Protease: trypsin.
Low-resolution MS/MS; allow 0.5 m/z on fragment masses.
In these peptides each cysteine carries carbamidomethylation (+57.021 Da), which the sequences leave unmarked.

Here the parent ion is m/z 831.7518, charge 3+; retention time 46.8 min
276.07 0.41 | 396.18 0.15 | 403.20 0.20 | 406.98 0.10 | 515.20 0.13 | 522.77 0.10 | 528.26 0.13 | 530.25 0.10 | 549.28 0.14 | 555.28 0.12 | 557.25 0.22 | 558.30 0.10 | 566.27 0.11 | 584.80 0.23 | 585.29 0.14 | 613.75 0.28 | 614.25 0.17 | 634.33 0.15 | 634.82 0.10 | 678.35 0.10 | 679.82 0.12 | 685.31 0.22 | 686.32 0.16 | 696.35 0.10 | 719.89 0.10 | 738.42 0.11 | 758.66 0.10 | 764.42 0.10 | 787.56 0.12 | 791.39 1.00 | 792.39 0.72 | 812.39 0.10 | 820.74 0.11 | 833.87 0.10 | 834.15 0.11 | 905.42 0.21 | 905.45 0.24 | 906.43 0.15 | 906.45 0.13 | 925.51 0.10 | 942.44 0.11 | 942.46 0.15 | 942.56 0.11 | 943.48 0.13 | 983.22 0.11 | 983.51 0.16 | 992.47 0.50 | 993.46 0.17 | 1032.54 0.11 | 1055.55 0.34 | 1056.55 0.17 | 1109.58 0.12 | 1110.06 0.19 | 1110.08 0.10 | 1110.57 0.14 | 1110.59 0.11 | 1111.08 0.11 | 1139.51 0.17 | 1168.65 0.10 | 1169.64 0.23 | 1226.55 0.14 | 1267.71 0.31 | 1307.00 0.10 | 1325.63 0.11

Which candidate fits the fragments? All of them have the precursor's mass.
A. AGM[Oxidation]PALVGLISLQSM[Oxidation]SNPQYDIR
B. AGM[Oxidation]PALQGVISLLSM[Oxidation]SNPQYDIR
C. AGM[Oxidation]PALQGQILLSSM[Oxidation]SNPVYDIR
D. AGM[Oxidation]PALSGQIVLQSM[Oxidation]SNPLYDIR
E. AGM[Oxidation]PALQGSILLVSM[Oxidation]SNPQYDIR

Chosen: E (AGM[Oxidation]PALQGSILLVSM[Oxidation]SNPQYDIR).

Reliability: 99%
Fragment matches: 791.39 is y6 | 992.47 is y8 | 276.07 is b3 | 1055.55 is b11 | 1267.71 is b13 | 613.75 is y10++ | 905.45 is y7 | 584.80 is b12++ | 685.31 is b7 | 557.25 is b6 | 403.20 is y3 | 1110.06 is y20++ | 1139.51 is y9 | 993.46 is y8 M+1 | 1056.55 is b11 M+1 | 634.33 is b13++ | 942.46 is b10 | 396.18 is y6++ | 906.43 is y7 M+1 | 549.28 is y4-NH3 | 1226.55 is y10 | 528.26 is b11++ | 1325.63 is y11 | 566.27 is y4 | 719.89 is y12++ | 558.30 is b6 M+1 | 678.35 is b14++ | 812.39 is b9-NH3 | 1168.65 is b12